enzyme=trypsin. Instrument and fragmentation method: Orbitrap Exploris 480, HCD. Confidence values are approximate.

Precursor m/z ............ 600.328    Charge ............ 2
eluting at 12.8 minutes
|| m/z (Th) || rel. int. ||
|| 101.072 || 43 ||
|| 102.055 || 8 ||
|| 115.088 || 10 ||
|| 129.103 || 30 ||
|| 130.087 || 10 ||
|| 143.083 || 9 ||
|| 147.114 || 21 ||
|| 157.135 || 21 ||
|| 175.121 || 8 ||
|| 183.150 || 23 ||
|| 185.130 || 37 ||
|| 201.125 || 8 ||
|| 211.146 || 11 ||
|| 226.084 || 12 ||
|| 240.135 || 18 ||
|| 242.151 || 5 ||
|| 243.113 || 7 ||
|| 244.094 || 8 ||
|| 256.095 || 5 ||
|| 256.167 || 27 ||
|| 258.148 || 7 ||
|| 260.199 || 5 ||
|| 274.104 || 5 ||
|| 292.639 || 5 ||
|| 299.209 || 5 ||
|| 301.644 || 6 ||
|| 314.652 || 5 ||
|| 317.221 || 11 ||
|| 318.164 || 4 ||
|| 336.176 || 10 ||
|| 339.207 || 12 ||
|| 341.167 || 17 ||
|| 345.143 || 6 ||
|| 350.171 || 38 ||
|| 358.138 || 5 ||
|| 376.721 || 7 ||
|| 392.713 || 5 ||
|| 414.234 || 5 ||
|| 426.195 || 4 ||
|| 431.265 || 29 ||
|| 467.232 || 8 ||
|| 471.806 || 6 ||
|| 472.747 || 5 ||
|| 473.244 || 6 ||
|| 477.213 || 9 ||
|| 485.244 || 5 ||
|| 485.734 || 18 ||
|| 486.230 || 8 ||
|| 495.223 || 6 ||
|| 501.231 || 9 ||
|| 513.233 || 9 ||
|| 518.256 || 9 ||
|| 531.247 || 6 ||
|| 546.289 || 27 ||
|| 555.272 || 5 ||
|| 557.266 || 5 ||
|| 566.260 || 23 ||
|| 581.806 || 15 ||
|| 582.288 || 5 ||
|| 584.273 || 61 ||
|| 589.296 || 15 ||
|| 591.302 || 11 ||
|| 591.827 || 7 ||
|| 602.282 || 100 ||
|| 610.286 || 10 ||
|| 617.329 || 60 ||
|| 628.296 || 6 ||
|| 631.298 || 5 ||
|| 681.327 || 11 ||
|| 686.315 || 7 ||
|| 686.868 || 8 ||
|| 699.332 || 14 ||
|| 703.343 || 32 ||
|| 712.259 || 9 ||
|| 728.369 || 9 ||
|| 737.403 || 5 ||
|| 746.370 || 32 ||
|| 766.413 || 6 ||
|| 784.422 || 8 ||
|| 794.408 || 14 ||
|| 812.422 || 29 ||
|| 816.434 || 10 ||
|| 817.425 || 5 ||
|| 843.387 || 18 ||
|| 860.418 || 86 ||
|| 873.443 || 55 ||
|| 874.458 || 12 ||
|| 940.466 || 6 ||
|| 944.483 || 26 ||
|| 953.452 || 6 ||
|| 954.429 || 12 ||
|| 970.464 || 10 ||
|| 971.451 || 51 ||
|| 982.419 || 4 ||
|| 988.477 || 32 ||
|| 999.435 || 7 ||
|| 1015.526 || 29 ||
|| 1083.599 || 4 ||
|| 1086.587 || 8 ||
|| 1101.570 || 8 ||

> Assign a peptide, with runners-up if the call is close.
1. LAAAGLNAGNAEK, 0.99

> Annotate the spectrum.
[(873.443, "y9"), (185.130, "b2"), (703.343, "y7"), (129.103, "y1-H2O"), (1015.526, "y11"), (256.167, "b3"), (944.483, "y10"), (157.135, "a2"), (147.114, "y1"), (589.296, "y6"), (816.434, "y8"), (130.087, "y1-NH3"), (518.256, "y5"), (501.231, "y5-NH3"), (102.055, "Imm-E"), (686.315, "y7-NH3"), (258.148, "y2-H2O"), (242.151, "AGL internal"), (472.747, "y10²⁺")]
Likely co-fragmented peptide: EKGTDAPIQNEADNGLK, charge 3, m/z 600.63; its peaks: y2 260.199, y3 317.221, y4 431.265, b5 531.247, y5 546.289, b6 602.282, y6 617.329, b7 699.332, y7 746.370, b8 812.422, y8 860.418, y9 988.477